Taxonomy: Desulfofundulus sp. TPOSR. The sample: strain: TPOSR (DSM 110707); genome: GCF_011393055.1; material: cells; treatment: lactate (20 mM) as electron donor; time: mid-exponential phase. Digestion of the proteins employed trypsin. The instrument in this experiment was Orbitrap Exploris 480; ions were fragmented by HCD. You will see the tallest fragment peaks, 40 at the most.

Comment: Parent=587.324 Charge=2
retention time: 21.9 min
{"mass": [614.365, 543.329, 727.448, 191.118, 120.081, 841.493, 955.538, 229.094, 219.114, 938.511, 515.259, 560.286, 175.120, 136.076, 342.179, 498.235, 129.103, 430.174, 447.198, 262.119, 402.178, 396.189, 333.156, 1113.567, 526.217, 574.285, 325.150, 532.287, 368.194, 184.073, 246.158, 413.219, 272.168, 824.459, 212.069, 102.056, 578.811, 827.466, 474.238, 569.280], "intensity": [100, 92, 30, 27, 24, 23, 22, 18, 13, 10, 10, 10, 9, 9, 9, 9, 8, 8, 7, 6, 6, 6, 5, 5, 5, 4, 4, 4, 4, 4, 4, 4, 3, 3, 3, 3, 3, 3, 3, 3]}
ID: AFNNLAPTVAR [0.99]
Chemical formula: C52H84N16O15 | Matched intensity: 83% | Bonds covered: 7 of 10 | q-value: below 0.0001 | From protein: Wadjet protein JetD C-terminal domain-containing protein (SAMN02745219_02382, A0A1M6INT8)
Peaks accounted for: imm. F (120.08) | y1 (175.12) | a2 (191.12) | b2 (219.11) | NN internal (229.09) | y2 (246.16) | FN internal (262.12) | y5++ (272.17) | b3 (333.16) | NNL internal (342.18) | NNLA internal (413.22) | b4-NH3 (430.17) | b4 (447.20) | a5 (532.29) | y5 (543.33) | b5 (560.29) | precursor-NH3++ (578.81) | y6 (614.37) | y7 (727.45) | y8-NH3 (824.46) | y8 (841.49) | y9-NH3 (938.51) | y9 (955.54)